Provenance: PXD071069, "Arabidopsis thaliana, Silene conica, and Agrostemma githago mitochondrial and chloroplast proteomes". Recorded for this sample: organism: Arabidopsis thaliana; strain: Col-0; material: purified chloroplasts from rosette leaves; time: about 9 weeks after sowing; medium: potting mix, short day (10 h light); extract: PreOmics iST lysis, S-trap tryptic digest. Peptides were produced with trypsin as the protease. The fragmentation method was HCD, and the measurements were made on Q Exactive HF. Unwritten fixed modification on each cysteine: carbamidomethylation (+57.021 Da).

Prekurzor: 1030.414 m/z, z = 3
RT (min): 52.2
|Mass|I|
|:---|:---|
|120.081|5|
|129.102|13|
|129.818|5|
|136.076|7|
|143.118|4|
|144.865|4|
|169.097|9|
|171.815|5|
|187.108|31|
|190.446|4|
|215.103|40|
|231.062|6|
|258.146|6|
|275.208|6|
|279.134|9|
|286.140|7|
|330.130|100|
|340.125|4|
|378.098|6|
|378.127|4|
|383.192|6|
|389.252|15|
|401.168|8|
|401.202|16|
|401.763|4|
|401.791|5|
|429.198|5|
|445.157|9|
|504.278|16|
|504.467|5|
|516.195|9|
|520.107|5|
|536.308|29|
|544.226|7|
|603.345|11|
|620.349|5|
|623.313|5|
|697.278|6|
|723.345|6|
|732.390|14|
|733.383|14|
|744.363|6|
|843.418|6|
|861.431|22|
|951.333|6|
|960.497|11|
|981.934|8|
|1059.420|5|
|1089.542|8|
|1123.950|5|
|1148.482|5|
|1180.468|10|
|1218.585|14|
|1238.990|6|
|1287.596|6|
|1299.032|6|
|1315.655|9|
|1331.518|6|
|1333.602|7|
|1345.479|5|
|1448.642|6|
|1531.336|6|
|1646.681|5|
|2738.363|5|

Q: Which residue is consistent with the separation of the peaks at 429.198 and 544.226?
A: The interval measures 115.028 and matches aspartate (D), residue mass 115.027.

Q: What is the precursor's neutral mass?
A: 3088.220 Da. Working: subtract the proton mass 1.00728 from the m/z, then multiply by 3.

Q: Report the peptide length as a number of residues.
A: 28 residues long.

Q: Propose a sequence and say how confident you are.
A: VDDVDADGGGADEYDM[+15.9949]DDEEVEEVDNKK
How sure: high

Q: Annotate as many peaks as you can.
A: 129.102 y1-H2O, 136.076 Y immonium, 187.108 a2, 215.103 b2, 231.062 DD internal, 275.208 y2, 286.140 VDA internal, 330.130 b3, 378.098 DM[+15.9949]D internal, 389.252 y3, 401.168 DVDA internal, 401.202 a4, 429.198 b4, 445.157 DDVD internal, 504.278 y4, 544.226 b5, 603.345 y5, 732.390 y6, 843.418 y7-H2O, 861.431 y7, 960.497 y8, 1059.420 y17++, 1089.542 y9, 1180.468 y21++, 1218.585 y10, 1333.602 y11, 1448.642 y12

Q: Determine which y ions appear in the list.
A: y2, y3, y4, y5, y6, y7, y8, y9, y10, y11, y12, y17 and y21.

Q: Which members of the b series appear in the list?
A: b2, b3, b4 and b5.

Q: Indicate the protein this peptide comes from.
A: PLASTID TRANSCRIPTIONALLY ACTIVE protein 6, chloroplastic (PTAC6, Q9XI19, Arabidopsis thaliana), residues 55 to 82; number of other genes with the same peptide: 1.

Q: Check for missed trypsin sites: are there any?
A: 1 missed: after K27.